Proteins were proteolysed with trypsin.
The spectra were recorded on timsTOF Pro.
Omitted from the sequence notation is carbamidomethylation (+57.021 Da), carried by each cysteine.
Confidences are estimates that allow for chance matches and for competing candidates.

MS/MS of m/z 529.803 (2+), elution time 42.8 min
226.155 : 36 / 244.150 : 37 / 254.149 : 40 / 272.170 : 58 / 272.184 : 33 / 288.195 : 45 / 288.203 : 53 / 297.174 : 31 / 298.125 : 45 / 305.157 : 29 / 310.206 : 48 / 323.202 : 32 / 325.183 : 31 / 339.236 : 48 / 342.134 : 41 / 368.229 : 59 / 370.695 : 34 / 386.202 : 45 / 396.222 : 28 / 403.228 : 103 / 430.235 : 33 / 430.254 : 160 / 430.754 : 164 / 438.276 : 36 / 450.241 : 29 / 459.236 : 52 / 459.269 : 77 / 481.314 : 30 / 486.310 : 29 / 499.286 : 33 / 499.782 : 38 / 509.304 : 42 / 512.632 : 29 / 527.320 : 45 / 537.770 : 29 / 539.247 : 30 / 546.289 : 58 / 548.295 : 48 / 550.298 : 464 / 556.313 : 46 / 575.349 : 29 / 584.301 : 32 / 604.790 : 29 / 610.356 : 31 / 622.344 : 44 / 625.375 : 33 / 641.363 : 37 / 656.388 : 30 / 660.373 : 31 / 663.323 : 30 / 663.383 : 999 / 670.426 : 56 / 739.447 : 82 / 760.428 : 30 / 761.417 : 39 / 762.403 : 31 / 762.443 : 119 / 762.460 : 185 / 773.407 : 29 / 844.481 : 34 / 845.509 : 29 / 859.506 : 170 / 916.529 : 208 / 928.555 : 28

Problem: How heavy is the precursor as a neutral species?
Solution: The calculation (m/z − 1.00728) × 2 returns 1057.591 Da.

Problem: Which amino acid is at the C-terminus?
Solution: R, arginine.

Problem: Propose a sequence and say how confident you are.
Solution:
1. AAGPVLFDLR	99%

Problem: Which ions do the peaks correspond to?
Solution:
254.149 int GPV
288.203 y2
368.229 a5
386.202 y3-NH3
396.222 b5
403.228 y3
430.254 y7^2
430.754 y7^2 M+1
481.314 a6
509.304 b6
550.298 y4
656.388 b7
663.383 y5
762.443 y6
859.506 y7
916.529 y8

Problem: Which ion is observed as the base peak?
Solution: The ion y5 gives the peak at m/z 663.383; it corresponds to the last 5 residues (LFDLR), charge 1+.

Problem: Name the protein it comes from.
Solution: Conserved hypothetical membrane protein (CCNA_02921, A0A0H3CBS8), residues 208 to 217.

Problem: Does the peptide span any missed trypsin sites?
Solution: It has none.

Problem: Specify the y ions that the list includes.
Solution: y2, y3, y4, y5, y6, y7 and y8.